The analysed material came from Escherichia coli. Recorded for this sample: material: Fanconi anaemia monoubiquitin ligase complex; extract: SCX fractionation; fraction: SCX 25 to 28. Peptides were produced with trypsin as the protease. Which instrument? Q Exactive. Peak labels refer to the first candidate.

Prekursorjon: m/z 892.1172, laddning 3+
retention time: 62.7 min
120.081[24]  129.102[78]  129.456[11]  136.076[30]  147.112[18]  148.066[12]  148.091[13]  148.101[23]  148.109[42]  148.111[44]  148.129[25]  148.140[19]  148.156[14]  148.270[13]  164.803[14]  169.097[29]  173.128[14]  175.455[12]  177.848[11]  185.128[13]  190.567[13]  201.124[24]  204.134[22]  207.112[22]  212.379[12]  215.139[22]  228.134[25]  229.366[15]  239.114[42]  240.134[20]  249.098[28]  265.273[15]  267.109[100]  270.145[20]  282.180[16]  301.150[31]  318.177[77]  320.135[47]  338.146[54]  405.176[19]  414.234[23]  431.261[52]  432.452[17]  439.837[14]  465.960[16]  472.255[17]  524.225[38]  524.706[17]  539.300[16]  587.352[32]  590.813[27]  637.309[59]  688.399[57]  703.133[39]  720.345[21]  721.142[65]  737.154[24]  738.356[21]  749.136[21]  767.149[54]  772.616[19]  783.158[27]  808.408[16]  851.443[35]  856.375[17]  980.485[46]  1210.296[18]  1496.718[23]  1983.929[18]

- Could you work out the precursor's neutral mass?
  2673.330 Da, the result of (m/z minus 1.00728) times 3.

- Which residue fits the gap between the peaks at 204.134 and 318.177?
  The distance between the peaks is 114.043, which fits the residue mass of asparagine (N), 114.043.

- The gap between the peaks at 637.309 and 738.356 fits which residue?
  The residue mass of threonine (T) is 101.048, which matches the gap of 101.047.

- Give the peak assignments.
  b(2) (267.109), y(1)-H2O (129.102), y(3) (318.177), b(5) (637.309), y(7) (688.399), b(3) (338.146), y(4) (431.261), b(3)-H2O (320.135), b(8) (980.485), a(2) (239.114), b(4) (524.225), b(7) (851.443), y(6) (587.352), y(3)-NH3 (301.150), imm. Y (136.076), b(2)-H2O (249.098), IN internal (228.134), TV internal (201.124), y(4)-NH3 (414.234), IT internal (215.139), y(2) (204.134), b(6)-H2O (720.345), b(6) (738.356), y(1) (147.112), AWIT internal (472.255), TV-CO internal (173.128)

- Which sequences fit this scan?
  HEAWITLEKAYEDAETVTGVINGK (very strong)

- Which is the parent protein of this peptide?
  Small ribosomal subunit protein bS1 (rpsA, P0AG69), residues 92 to 115.

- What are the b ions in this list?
  b2, b3, b4, b5, b6, b7 and b8.

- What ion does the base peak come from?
  For m/z 267.109, the assignment is b(2): the first 2 residues (HE), charge 1+.